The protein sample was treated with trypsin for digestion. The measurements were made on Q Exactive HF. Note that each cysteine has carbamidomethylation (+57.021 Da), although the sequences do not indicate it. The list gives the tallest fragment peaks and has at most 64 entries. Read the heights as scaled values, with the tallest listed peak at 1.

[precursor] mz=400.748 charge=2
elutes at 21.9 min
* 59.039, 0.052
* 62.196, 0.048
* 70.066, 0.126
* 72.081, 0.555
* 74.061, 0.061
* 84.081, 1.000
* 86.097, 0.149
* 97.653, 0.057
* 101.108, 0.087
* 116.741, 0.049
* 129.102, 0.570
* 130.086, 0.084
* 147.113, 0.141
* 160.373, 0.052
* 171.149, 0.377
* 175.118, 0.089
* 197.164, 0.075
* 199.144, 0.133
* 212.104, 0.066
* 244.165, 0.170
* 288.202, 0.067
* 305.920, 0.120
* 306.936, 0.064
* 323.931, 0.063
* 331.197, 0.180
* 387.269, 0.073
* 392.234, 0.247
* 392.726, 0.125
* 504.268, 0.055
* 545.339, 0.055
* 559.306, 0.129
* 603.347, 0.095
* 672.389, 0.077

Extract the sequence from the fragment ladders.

The precursor ion at m/z 400.748 carries charge 2+, so its neutral mass is 799.481 Da.

y ions read from the C-terminal end; the starting point is water plus a proton (19.018):
y1 147.113: +128.095 = K
y2 244.165: +97.052 = P
y3 331.197: +87.032 = S
y5 559.306: +228.109 = possibly D + L/I, or E + V, or M + P (order not shown)
y6 672.389: +113.083 = L/I
From the last y ion to the whole peptide (MH+): 128.10 = K

Result: KL[228.109 Da]SPK, incomplete where a mass is shown. Any L could be I.

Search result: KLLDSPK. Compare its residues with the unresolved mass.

- LD: calculated 228.111, observed 228.109
Its calculated mass is 799.480 Da, and the precursor gives 799.481.

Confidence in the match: secure
Ion assignments:
70.066  Imm-P
84.081  Imm-K-NH3
86.097  Imm-L/I
101.108  a1
129.102  y1-H2O
130.086  y1-NH3
147.113  y1
244.165  y2
331.197  y3
392.234  prec-NH3^2
559.306  y5
672.389  y6